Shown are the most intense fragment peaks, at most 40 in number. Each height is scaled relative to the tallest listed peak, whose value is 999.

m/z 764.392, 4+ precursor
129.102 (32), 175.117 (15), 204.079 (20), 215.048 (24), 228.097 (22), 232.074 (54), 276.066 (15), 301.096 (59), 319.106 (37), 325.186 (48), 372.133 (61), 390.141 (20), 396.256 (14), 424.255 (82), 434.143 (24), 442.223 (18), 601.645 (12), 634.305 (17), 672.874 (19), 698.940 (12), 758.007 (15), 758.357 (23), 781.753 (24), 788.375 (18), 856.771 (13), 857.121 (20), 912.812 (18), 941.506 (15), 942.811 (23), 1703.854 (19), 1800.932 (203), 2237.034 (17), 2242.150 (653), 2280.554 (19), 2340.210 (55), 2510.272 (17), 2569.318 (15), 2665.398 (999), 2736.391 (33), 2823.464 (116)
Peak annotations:
m/z 175.12: y1 +R
m/z 672.87: y12 2+
m/z 1703.85: y15 +PMM
m/z 1800.93: y16 +P
m/z 2242.15: y20
m/z 856.77: y24 3+
m/z 2665.40: y25 +P
m/z 2736.39: y26 +A
m/z 912.81: y26 3+
m/z 2823.46: y27 +S
m/z 232.07: b2 +AC[Carbamidomethyl]
m/z 319.11: b3 +S
m/z 390.14: b4 +A
m/z 301.10: b3-H2O
m/z 372.13: b4-H2O
m/z 204.08: a2
m/z 325.19: int PGGL
m/z 424.26: int PGGLV
ID: AC[Carbamidomethyl]SAPGGLVPSEKPPMMPQAQPAIPRPNR
P(correct): 90%
Monoisotopic mass: 3053.5361 Da
Organism: Homo sapiens

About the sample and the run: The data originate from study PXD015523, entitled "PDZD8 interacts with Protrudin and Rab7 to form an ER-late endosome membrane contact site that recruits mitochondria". Origin (species): Homo sapiens. Sample details: strain: HCT116; material: cells; treatment: DSP crosslinking; extract: immunoprecipitation, on-bead tryptic digest. The protease used was trypsin. Spectra from Q Exactive Plus. Charge deconvolution was applied to those fragments whose charge was readable.